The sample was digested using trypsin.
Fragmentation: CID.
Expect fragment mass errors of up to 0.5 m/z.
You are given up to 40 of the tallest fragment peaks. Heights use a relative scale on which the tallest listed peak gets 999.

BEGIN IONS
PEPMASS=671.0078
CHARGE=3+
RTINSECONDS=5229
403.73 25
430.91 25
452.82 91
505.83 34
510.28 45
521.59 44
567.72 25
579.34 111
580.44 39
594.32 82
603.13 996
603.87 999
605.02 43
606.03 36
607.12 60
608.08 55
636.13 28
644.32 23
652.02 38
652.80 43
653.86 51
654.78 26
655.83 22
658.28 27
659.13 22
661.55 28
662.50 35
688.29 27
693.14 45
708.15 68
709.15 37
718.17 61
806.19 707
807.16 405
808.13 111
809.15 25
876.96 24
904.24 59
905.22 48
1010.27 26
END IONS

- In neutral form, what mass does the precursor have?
  The m/z less the proton mass (1.00728), all multiplied by 3, is 2010.002 Da.

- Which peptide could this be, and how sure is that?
  #1 YFDPLGLADDPVTFAELK (confidence 0.99)

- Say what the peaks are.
  452.82 y8++
567.72 y10++
603.13 y11++ or b11++
607.12 y5
636.13 b5
688.29 y13++
693.14 b6
708.15 y6
709.15 y6 isotope
806.19 b7
904.24 y8

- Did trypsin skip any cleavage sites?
  Zero missed sites.

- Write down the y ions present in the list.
  y5, y6, y8, y10 and y13.